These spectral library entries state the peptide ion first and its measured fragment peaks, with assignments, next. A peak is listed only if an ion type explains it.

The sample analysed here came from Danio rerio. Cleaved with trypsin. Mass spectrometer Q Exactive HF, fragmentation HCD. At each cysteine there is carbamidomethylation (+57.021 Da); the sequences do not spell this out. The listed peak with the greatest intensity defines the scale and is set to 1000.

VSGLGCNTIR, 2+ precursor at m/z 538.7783
133.044 / 65 [Imm-C(cam)]
143.118 / 144 [int GL-CO]
159.113 / 221 [a2]
169.098 / 81 [b2-H2O]
171.113 / 66 [int GL]
175.120 / 155 [y1]
187.109 / 148 [b2]
226.119 / 216 [b3-H2O]
240.136 / 64 [int SGL-H2O]
244.130 / 152 [b3]
258.145 / 80 [int SGL]
417.222 / 93 [y7 2+]
480.247 / 61 [y9-H2O 2+]
489.249 / 53 [y9 2+]
503.298 / 66 [y4]
663.325 / 171 [y5]
720.347 / 1000 [y6]
833.433 / 104 [y7]
890.454 / 557 [y8]
959.477 / 60 [y9-H2O]
960.454 / 63 [y9-NH3]
977.486 / 453 [y9]
Confidence: 99%

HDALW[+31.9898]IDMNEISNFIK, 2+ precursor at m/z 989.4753
110.072 / 920 [Imm-H]
120.081 / 339 [Imm-F]
129.103 / 238 [y1-H2O]
130.087 / 152 [y1-NH3]
147.113 / 295 [y1]
159.092 / 136 [Imm-W]
184.073 / 103 [int SN-H2O]
202.083 / 106 [int SN]
253.094 / 1000 [b2]
260.197 / 184 [y2]
261.158 / 90 [int FI]
300.156 / 81 [int DAL]
306.122 / 331 [b3-H2O]
324.131 / 772 [b3]
349.151 / 145 [int SNF]
407.266 / 122 [y3]
409.222 / 247 [a4]
437.216 / 814 [b4]
521.309 / 122 [y4]
608.344 / 368 [y5]
629.267 / 100 [b10 2+]
637.278 / 198 [b5-H2O]
655.286 / 782 [b5]
721.430 / 177 [y6]
768.369 / 316 [b6]
850.463 / 96 [y7]
859.879 / 78 [b14 2+]
865.393 / 75 [b7-H2O]
883.399 / 184 [b7]
964.512 / 121 [y8]
980.472 / 205 [parent-H2O 2+]
980.963 / 269 [parent-NH3 2+]
1014.432 / 97 [b8]
1095.560 / 292 [y9]
1210.580 / 492 [y10]
1257.521 / 224 [b10]
1323.659 / 633 [y11]
1523.709 / 141 [y12-H2O]
1541.729 / 305 [y12]
1718.746 / 86 [b14]
1719.757 / 100 [b14 isotope]
1725.857 / 152 [y14]
1840.873 / 93 [y15]
Confidence: 90%

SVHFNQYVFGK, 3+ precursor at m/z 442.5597
110.072 / 508 [Imm-H]
120.082 / 832 [Imm-F]
129.103 / 670 [y1-H2O]
130.087 / 296 [y1-NH3]
136.076 / 1000 [Imm-Y]
147.113 / 450 [y1]
186.124 / 175 [y2-H2O]
187.108 / 145 [b2]
204.135 / 696 [y2]
324.167 / 213 [b3]
351.204 / 864 [y3]
450.270 / 475 [y4]
613.337 / 147 [y5]
696.305 / 163 [b6-NH3]
713.331 / 244 [b6]
Confidence: 99%